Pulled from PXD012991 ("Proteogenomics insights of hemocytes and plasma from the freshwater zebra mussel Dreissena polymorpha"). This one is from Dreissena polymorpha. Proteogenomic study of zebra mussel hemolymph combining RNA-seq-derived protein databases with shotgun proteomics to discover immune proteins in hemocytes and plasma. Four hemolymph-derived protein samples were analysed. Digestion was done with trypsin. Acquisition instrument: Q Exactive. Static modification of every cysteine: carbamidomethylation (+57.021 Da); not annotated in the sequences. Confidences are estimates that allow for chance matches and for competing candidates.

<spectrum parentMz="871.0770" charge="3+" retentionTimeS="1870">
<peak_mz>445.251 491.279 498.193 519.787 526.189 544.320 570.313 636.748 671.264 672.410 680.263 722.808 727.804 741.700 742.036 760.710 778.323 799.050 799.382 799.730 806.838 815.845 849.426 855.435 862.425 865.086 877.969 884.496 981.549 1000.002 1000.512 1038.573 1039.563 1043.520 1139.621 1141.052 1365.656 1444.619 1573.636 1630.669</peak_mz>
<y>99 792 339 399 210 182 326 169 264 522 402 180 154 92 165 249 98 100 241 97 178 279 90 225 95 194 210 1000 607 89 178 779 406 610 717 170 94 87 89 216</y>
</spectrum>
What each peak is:
y4: 445.251
y5: 544.320
y6: 672.410
y8: 884.496
y9: 981.549
y9++: 491.279
y10: 1038.573
y10++: 519.787
y11: 1139.621
y11++: 570.313
y16++: 877.969
y18++: 1000.002
y19++: 1043.520
y21+++: 760.710
y22+++: 799.050
b5: 526.189
b11++: 636.748
b12++: 680.263
b14: 1573.636
b15: 1630.669
b15++: 815.845
b9-H2O++: 498.193
b12-H2O++: 671.264
b13-H2O++: 727.804
b14-H2O++: 778.323
b15-H2O++: 806.838
p-H2O+++: 865.086
y22+++ M+1: 799.382
y18++ M+1: 1000.512
Best match: TDDGHSEDRVCSITGPPDKVQAAR [very high]
Modified residues: only the fixed ones
Formula: C105H171N35O41S
Calculated mass: 2610.2092 Da
Mass error: -0.0 ppm
Share of listed intensity explained: 85%
Cleavages seen: 14 of 23
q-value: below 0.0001
From protein: K Homology domain-containing protein (DPMN_150610, A0A9D4FE32)
Protein positions: 330-353
Protein's organism: Dreissena polymorpha
Measured neutral mass: 2610.209 Da
Order not fixed by the main ion series: T1-D2, G4-H5, E7-D8, R9-C11, P17-D18, Q21-R24